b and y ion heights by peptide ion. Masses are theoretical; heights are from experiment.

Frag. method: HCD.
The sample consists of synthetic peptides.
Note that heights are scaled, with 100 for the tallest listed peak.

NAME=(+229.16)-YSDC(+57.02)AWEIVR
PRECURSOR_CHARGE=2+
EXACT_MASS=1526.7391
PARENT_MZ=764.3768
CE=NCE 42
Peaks
175.119=100 y1
274.187=16 y2
387.271=30 y3
393.234=23 b1
480.266=11 b2
516.314=9 y4
595.292=47 b3
702.393=6 y5
755.323=36 b4
773.430=5 y6
826.360=53 b5
933.461=32 y7
1012.440=18 b6
1048.488=3 y8
1135.520=7 y9
1141.482=14 b7

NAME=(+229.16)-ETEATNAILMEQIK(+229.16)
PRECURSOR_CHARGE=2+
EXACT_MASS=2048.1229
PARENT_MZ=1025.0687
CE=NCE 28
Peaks
359.213=34 b1
376.276=100 y1
460.260=18 b2
489.360=27 y2
589.303=31 b3
617.418=29 y3
660.340=28 b4
746.461=24 y4
761.388=21 b5
875.431=22 b6
877.501=31 y5
946.468=41 b7
990.586=41 y6
1059.552=39 b8
1103.670=13 y7
1172.636=18 b9
1174.707=9 y8
1288.750=11 y9
1303.677=7 b10
1389.797=7 y10
1432.719=8 b11
1460.834=8 y11
1560.778=5 b12

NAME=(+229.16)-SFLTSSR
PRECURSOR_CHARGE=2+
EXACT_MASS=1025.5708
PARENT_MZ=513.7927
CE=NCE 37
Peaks
175.119=100 y1
262.151=9 y2
317.202=23 b1
349.183=6 y3
450.231=17 y4
464.271=54 b2
563.315=9 y5
577.355=60 b3
678.402=40 b4
710.383=21 y6
765.434=29 b5
852.466=24 b6

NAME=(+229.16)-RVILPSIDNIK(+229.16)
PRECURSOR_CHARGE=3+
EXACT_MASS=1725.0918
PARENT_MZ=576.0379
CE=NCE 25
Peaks
299.716=3 b3 2+
302.205=1 y3 2+
356.258=13 b4 2+
359.718=2 y4 2+
376.276=54 y1
404.784=8 b5 2+
416.260=3 y5 2+
448.300=13 b6 2+
489.360=16 y2
504.842=32 b7 2+
508.303=16 y7 2+
562.355=100 b8 2+
564.845=2 y8 2+
598.424=2 b3
603.403=48 y3
619.377=39 b9 2+
675.919=34 b10 2+
711.508=11 b4
718.430=32 y4
831.514=4 y5
895.593=8 b6
918.546=4 y6
1008.677=6 b7
1015.599=6 y7
1123.704=4 b8
1237.747=3 b9

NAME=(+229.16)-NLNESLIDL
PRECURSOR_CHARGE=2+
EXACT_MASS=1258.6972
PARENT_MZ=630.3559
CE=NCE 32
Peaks
132.102=9 y1
247.129=33 y2
344.213=3 b1
360.213=5 y3
457.297=9 b2
571.340=11 b3
700.383=26 b4
787.415=67 b5
900.499=100 b6
1013.583=20 b7
1128.610=10 b8

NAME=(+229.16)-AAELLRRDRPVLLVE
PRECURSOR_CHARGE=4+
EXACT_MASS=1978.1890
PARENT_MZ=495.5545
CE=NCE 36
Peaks
148.060=39 y1
247.129=8 y2
372.244=1 b2
385.566=1 b8 3+
437.600=3 b9 3+
442.282=2 b6 2+
493.644=6 y12 3+
501.287=7 b3
502.974=13 b11 3+
520.332=5 b7 2+
540.668=72 b12 3+
572.365=6 y5
577.846=5 b8 2+
578.363=100 b13 3+
611.386=19 b14 3+
810.499=2 b12 2+
867.041=2 b13 2+

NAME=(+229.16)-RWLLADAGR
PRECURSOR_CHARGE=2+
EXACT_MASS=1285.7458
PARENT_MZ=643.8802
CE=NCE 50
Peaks
175.119=95 y1
232.140=9 y2
303.178=100 y3
386.271=31 b1
399.763=5 b4 2+
418.204=4 y4
492.795=8 b6 2+
572.351=6 b2
602.326=6 y6
685.435=5 b3
715.410=5 y7
798.519=4 b4
901.489=4 y8
984.583=6 b6

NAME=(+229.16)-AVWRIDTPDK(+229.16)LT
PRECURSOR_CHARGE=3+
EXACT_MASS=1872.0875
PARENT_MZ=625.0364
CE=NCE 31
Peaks
301.207=1 b1
371.732=5 b4 2+
400.276=5 b2
401.747=3 y5 2+
485.787=100 b6 2+
536.311=12 b7 2+
586.355=2 b3
590.407=23 y3
642.351=34 b9 2+
705.434=3 y4
737.417=2 y10 2+
786.951=6 y11 2+
802.487=25 y5
903.535=41 y6
970.567=3 b6
1018.562=4 y7
1131.646=4 y8

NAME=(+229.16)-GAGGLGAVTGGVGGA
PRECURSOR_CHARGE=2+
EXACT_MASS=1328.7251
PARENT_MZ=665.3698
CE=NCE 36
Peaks
147.076=6 y2
204.098=13 y3
303.166=4 y4
358.229=3 b2
360.188=2 y5
415.250=4 b3
417.209=2 y6
472.272=8 b4
518.257=3 y7
585.356=15 b5
642.377=39 b6
713.414=100 b7
812.483=43 b8
913.530=9 b9
970.552=7 b10
1027.573=29 b11
1126.642=2 b12